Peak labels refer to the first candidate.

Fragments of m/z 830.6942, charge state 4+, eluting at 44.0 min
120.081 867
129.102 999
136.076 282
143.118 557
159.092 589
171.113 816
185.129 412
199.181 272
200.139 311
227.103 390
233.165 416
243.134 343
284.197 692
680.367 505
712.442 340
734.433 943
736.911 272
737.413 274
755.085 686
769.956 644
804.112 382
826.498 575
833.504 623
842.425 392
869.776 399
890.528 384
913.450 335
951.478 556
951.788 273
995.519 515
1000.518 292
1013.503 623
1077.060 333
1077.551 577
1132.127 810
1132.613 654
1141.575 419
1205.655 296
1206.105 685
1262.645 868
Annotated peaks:
y7	734.433
y8	833.504
y18(2+)	995.519
y19(2+)	1077.060
y20(2+)	1141.575
y21(2+)	1206.105
y22(2+)	1262.645
b2	171.113
b3	284.197
b7-17	680.367
a2	143.118
imm F	120.081
imm Y	136.076
Candidates:
#1 VALLENGVLEEYTIEREGEDNIVGGIFKGR - high
Modifications: none
Elemental formula: C146H235N39O49
Mass error: +11.5 ppm
Share of listed intensity explained: 39%
Cleavages seen: 9 of 29
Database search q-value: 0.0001
Source protein: Ribonuclease G (Amuc_0541, B2UP09)
Species: Akkermansia muciniphila
Observed mass: 3318.748 Da
Order taken from the database: V1-A2, L4-V8, T13-I22, G24-R30

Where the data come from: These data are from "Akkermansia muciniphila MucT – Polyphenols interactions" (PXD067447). Source organism: Akkermansia muciniphila ATCC BAA-835. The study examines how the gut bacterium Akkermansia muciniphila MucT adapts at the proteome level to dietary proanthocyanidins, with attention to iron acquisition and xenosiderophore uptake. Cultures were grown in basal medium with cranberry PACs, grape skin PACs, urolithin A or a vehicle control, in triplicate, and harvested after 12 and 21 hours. Conditions of this sample: strain: MucT (ATCC BAA-835); material: cells; medium: basal medium; treatment: vehicle control; time: 21 h. The protease used was trypsin. Instrument: Orbitrap Exploris 480; fragmentation: HCD.